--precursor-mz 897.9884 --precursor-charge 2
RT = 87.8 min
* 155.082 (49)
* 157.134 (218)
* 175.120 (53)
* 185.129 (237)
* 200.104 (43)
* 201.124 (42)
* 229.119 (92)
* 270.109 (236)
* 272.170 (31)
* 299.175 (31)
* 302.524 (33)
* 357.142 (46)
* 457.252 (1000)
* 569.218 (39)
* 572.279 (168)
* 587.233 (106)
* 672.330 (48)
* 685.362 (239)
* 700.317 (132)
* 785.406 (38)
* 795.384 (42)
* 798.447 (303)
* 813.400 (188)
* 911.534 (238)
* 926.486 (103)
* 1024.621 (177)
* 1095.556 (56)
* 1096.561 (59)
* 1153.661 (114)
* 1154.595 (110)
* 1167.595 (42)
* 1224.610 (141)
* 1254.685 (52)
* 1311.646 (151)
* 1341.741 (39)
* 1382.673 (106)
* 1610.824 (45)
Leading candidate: LAPGDSTELLILDPQGR
Reliability: very strong, 99%
Elemental formula: C78H131N21O27
Calculated monoisotopic mass: 1793.9523 Da
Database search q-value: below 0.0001
Precursor neutral mass: 1793.962 Da
Residues the ladder does not order: L1-A2, P3-D5, S6-T7, P14-G16
Assignments: 155.08: internal PG, 157.13: a2, 175.12: y1, 185.13: b2, 201.12: internal LD-CO, 229.12: internal LD, 270.11: internal PGD, 357.14: internal PGDS, 457.25: y4, 572.28: y5, 587.23: internal PGDSTE, 685.36: y6, 798.45: y7, 911.53: y8, 1024.62: y9, 1153.66: y10, 1341.74: y12, 1610.82: y15

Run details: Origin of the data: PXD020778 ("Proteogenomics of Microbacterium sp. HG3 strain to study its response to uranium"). Sample organism: Microbacterium sp. The sample: strain: HG3. Proteins were subjected to digestion with trypsin. Recorded on Q Exactive HF.